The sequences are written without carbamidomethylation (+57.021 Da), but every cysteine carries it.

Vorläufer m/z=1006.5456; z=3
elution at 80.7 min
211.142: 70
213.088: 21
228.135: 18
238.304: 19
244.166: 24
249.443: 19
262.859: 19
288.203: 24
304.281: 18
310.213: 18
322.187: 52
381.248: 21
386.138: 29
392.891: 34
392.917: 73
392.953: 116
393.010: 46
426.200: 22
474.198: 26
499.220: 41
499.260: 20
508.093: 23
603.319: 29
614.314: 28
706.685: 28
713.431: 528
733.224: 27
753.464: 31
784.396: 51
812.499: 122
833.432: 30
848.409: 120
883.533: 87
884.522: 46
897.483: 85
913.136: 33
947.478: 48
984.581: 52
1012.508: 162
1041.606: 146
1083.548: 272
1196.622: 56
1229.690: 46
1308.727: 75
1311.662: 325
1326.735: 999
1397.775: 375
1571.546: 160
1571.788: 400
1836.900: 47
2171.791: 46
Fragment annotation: [(288.20, "y2 +LR"), (713.43, "y7"), (812.50, "y8 +V"), (883.53, "y9 +A"), (984.58, "y10 +T"), (1041.61, "y11 +G"), (1229.69, "y13 +ST"), (1326.74, "y14 +P"), (1397.78, "y15 +A"), (322.19, "b3 +AIH"), (784.40, "b7"), (897.48, "b8 +I"), (1012.51, "b9 +D"), (1083.55, "b10 +A"), (1196.62, "b11 +L"), (1311.66, "b12 +D"), (1308.73, "y14-H2O"), (211.14, "int PL"), (213.09, "int DP"), (228.14, "int GGL"), (310.21, "int PLV"), (381.25, "int PLVA")]
Proposed sequence: AIHLSFDIDALDPLVAPSTGTAVPGGLTLR
Conf.: 0.99
PTMs: none; Monoisotopic mass: 3016.6233 Da; Precursor mass error: -2.8 ppm; Share of listed intensity explained: 69%; Bond coverage: 16 of 29; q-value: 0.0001; Protein's organism: Schistosoma mansoni; Measured neutral mass: 3016.615 Da

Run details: Sample origin: Schistosoma mansoni. For digestion, trypsin was used.